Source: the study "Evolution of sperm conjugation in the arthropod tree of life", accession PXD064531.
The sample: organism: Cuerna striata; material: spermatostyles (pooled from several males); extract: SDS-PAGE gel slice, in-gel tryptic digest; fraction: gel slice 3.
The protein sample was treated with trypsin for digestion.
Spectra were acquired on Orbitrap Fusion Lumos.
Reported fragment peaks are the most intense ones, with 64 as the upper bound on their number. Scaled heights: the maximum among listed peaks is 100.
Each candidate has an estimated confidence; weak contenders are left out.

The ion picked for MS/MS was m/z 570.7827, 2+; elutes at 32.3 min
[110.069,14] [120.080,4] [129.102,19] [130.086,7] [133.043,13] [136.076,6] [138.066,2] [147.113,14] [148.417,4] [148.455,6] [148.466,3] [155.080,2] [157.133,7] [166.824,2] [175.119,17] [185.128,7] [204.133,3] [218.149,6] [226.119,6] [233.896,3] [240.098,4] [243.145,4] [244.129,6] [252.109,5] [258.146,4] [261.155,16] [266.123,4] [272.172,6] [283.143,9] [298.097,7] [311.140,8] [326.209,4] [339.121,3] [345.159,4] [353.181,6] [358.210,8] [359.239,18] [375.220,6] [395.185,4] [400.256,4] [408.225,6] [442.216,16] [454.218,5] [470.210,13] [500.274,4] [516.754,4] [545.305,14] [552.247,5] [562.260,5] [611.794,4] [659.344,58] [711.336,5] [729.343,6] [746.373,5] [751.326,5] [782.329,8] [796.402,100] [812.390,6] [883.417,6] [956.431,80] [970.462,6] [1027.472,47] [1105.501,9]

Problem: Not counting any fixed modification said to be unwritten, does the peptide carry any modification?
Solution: Yes. To report: carbamidomethylation on C3.

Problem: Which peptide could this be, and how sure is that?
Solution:
#1 IAC[Carbamidomethyl]HNADLAR (near certain, 99%)

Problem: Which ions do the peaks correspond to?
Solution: 110.069 is H immonium, 133.043 is C(cam) immonium, 157.133 is a2+, 175.119 is y1+, 185.128 is b2+, 252.109 is internal-HN, 298.097 is internal-C[Carbamidomethyl]H, 345.159 is b3+, 359.239 is y3+, 470.210 is y8-NH3++, 545.305 is y5+, 562.260 is precursor-NH3++, 659.344 is y6+, 782.329 is b7+, 796.402 is y7+, 956.431 is y8+, 1027.472 is y9+

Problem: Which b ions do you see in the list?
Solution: b2, b3 and b7.

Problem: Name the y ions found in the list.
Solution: y1, y3, y5, y6, y7, y8 and y9.

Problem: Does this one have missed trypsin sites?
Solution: Missed cleavages: none.

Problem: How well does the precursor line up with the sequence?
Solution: The expected m/z is 570.7826, making the error +0.2 ppm.